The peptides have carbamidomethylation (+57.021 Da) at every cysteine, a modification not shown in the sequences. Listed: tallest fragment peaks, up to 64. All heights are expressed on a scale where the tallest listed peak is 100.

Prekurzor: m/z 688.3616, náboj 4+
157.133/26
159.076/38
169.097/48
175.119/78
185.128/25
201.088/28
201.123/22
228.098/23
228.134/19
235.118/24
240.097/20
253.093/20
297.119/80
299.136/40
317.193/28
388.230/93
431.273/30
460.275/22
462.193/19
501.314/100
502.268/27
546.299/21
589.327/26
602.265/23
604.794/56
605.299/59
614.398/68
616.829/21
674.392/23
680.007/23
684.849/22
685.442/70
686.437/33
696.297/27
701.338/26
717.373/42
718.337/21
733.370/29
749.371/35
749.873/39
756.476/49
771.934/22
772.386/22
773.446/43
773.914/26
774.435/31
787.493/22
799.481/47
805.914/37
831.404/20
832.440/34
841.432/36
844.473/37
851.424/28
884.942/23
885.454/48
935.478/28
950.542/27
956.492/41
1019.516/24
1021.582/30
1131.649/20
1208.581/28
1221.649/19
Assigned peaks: 175.119 -> y1, 317.193 -> y3, 388.230 -> y4, 501.314 -> y5, 614.398 -> y6, 685.442 -> y7, 756.476 -> y8, 1131.649 -> y11, 771.934 -> y15^2, 240.097 -> b2, 297.119 -> b3, 602.265 -> b6, 701.338 -> b7, 885.454 -> b9, 956.492 -> b10, 1208.581 -> b12, 604.794 -> b12^2, 605.299 -> b12^2 iso1
Candidate: (pyro)-QQGAPHVALAHDPEGKFDLAALIAAAR (99%)
Monoisotopic mass: 2749.4300 Da | Precursor mass error: -4.6 ppm | Protein match: Carbamoyl phosphate synthase small chain (carA, Q5LTN6) | Protein positions: 130-156 | Taxon: Ruegeria pomeroyi | Stretches of unproven order: Q1-Q2, A4-H6, A8-L9, H11-D12, P13-K16, F17-L19
Looks chimeric with: TGSAYYAPATSAIEM(ox)AEAYLKDQKR [z=4] - 159.076 -> b2, 431.273 -> y3, 546.299 -> y4, 674.392 -> y5, 950.542 -> y7, 1021.582 -> y8

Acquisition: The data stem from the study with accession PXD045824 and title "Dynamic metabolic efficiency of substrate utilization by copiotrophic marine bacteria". The study covers Alteromonas macleodii and Ruegeria pomeroyi DSS-3. Experimental condition: strain: DSS-3; material: cells; medium: glucose + acetate. The sample was digested using trypsin. What were the spectra measured on? Orbitrap Fusion.